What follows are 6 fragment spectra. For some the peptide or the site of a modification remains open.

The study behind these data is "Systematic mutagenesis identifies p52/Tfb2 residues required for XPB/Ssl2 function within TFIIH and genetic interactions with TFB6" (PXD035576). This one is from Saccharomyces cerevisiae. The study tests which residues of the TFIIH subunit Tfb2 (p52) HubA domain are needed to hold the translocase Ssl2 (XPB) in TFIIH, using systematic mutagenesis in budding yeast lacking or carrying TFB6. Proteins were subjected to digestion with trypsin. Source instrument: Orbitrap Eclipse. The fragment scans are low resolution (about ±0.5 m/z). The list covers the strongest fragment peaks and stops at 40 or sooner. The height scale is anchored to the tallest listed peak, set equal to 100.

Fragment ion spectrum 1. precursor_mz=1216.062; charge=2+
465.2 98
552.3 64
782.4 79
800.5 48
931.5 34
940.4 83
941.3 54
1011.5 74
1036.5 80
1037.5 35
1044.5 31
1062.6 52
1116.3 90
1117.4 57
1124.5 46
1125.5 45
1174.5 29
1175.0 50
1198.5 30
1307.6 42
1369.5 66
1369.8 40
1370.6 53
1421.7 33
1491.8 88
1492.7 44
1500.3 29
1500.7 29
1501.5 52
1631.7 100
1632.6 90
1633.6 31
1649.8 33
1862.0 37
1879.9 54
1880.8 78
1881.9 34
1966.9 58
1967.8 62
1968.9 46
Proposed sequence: ALALGSSTVMMGGMLAGTTESPGEY [0.90]
Monoisotopic mass: 2430.1117 Da
Intensity explained: 61%
Annotation:
* 465.2 = y(4)
* 552.3 = y(5)
* 782.4 = y(7)
* 800.5 = b(9)
* 931.5 = b(10)
* 940.4 = y(9)
* 941.3 = y(9)+i
* 1011.5 = y(10)
* 1044.5 = b(11)-H2O
* 1062.6 = b(11)
* 1124.5 = y(11)
* 1307.6 = b(14)
* 1369.5 = y(14)
* 1491.8 = b(16)
* 1492.7 = b(16)+i
* 1500.7 = y(15)
* 1631.7 = y(16)
* 1632.6 = y(16)+i
* 1649.8 = b(18)
* 1879.9 = b(20)
* 1966.9 = b(21)
* 1967.8 = b(21)+i

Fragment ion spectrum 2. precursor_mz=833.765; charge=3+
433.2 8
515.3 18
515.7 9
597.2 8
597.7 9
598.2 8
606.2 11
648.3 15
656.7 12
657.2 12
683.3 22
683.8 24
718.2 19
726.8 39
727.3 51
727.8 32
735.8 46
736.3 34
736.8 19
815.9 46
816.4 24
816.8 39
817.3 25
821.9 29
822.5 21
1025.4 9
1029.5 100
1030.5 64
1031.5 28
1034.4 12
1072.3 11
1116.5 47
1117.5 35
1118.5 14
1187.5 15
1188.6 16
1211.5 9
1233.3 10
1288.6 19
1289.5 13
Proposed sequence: FIGHNSNINTLTASPDGTLIASAGK [0.90]
Monoisotopic mass: 2498.2765 Da
Intensity explained: 52%
Annotation:
* 433.2 = y(5)
* 515.3 = y(11)^2
* 606.2 = b(11)^2
* 648.3 = b(12)-NH3^2 or b(12)-H2O^2
* 657.2 = b(12)^2
* 683.3 = b(13)-H2O^2
* 726.8 = b(14)-H2O^2
* 735.8 = b(14)^2
* 817.3 = y(9)
* 1029.5 = y(11)
* 1030.5 = y(11)+i
* 1034.4 = b(20)^2
* 1116.5 = y(12)
* 1117.5 = y(12)+i
* 1187.5 = y(13)
* 1211.5 = b(11)
* 1288.6 = y(14)
* 1289.5 = y(14)+i

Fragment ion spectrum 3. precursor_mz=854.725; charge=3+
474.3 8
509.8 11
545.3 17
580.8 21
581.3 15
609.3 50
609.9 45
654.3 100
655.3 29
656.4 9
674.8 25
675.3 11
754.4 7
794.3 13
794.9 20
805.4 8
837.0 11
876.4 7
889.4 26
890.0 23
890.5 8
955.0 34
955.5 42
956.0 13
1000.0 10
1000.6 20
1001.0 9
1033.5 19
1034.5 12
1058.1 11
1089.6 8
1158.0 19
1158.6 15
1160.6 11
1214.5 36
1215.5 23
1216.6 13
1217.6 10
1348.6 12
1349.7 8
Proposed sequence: YQQATAAAAAAAAGMPGQFMPPMFY [0.90]
Monoisotopic mass: 2561.1542 Da
Intensity explained: 56%
Annotation:
* 474.3 = b(4)-NH3 or b(10)^2
* 545.3 = b(12)^2
* 580.8 = b(13)^2
* 609.3 = b(14)^2
* 654.3 = y(5)
* 655.3 = y(5)+i
* 674.8 = b(15)^2
* 805.4 = b(8)
* 876.4 = b(9)
* 889.4 = b(19)^2
* 955.0 = b(20)^2
* 1000.6 = b(11)-H2O
* 1089.6 = b(12)
* 1160.6 = b(13)
* 1214.5 = y(10)
* 1215.5 = y(10)+i
* 1348.6 = b(15)
* 1349.7 = b(15)+i

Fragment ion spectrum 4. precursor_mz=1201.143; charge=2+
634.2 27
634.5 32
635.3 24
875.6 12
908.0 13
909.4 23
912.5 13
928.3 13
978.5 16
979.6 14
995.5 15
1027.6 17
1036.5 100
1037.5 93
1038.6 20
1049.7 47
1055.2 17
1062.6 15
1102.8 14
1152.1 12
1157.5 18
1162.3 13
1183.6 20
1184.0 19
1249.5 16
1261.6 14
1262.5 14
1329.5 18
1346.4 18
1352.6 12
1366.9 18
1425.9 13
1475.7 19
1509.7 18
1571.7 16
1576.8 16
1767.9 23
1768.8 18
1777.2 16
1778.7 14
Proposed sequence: NIAEVVSQADIVIAACGIPQYVK [0.90]
Monoisotopic mass: 2400.2723 Da
Intensity explained: 22%
Annotation:
* 634.5 = y(5)
* 912.5 = b(9)
* 978.5 = y(9)
* 1027.6 = b(10)
* 1049.7 = y(10)
* 1261.6 = y(12)
* 1352.6 = b(13)
* 1767.9 = b(18)
* 1768.8 = b(18)+i

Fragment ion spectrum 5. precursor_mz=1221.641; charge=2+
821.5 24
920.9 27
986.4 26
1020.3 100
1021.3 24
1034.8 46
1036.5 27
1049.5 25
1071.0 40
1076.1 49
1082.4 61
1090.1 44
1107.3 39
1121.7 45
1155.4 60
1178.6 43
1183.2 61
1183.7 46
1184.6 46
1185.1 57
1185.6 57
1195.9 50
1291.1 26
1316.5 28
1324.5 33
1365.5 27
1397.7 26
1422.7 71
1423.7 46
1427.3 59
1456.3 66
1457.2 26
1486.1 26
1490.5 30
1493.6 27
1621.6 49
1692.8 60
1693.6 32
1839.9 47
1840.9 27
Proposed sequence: ILSQAPTELELQVAQAFVELEN [0.65]; else something unlisted [0.35]
Annotation:
* 821.5 = y(7)
* 1020.3 = y(9)
* 1021.3 = y(9)+i
* 1082.4 = b(10)
* 1422.7 = b(13)
* 1423.7 = b(13)+i
* 1493.6 = b(14)
* 1621.6 = b(15)
* 1692.8 = b(16)
* 1693.6 = b(16)+i
* 1839.9 = b(17)
* 1840.9 = b(17)+i

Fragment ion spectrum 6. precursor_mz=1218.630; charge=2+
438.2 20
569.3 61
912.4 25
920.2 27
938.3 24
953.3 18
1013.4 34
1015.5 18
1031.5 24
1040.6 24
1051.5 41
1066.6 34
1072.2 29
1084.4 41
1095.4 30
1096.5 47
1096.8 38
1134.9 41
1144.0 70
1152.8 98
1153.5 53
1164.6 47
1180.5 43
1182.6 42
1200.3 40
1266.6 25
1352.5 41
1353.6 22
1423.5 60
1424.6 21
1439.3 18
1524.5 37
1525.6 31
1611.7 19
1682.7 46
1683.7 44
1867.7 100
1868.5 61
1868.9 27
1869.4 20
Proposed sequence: GTLEGHNGWVTSLATSAGQPNLLL [0.90]
Monoisotopic mass: 2435.2445 Da
Intensity explained: 49%
Annotation:
* 569.3 = y(5)
* 912.4 = y(9)
* 1013.4 = y(10)
* 1051.5 = b(10)
* 1084.4 = y(11)
* 1096.5 = b(22)^2
* 1266.6 = y(13)-H2O
* 1352.5 = b(13)
* 1353.6 = b(13)+i
* 1423.5 = b(14)
* 1424.6 = b(14)+i
* 1524.5 = b(15)
* 1525.6 = b(15)+i
* 1611.7 = b(16)
* 1682.7 = b(17)
* 1683.7 = b(17)+i
* 1867.7 = b(19)
* 1868.5 = b(19)+i